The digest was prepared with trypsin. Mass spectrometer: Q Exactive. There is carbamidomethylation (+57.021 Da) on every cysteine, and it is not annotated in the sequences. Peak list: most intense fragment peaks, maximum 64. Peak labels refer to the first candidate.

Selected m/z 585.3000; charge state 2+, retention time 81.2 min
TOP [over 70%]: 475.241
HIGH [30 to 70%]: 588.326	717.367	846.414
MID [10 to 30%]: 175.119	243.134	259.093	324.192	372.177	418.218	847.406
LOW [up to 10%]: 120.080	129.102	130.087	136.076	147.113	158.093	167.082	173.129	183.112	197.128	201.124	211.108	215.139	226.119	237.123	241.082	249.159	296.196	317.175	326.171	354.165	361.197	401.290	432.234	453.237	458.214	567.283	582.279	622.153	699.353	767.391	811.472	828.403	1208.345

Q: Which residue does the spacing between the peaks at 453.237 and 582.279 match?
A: The spacing comes out at 129.042. That corresponds to glutamate (E), residue mass 129.043.

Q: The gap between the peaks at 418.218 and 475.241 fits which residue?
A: A residue mass of 57.021, that of glycine (G), matches the observed gap of 57.023.

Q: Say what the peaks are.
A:
158.093 y1-NH3
175.119 y1
183.112 a2
211.108 b2
215.139 IE-CO internal
241.082 EE-H2O internal
243.134 IE internal
259.093 EE internal
296.196 a3
324.192 b3
354.165 IEE-H2O internal
361.197 y2
372.177 IEE internal
418.218 y3
453.237 b4
458.214 y4-NH3
475.241 y4
582.279 b5
588.326 y5
699.353 y6-H2O
717.367 y6
828.403 y7-H2O
846.414 y7

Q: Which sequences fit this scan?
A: (pyro)-QVIEELGGWR
Reliability: 0.99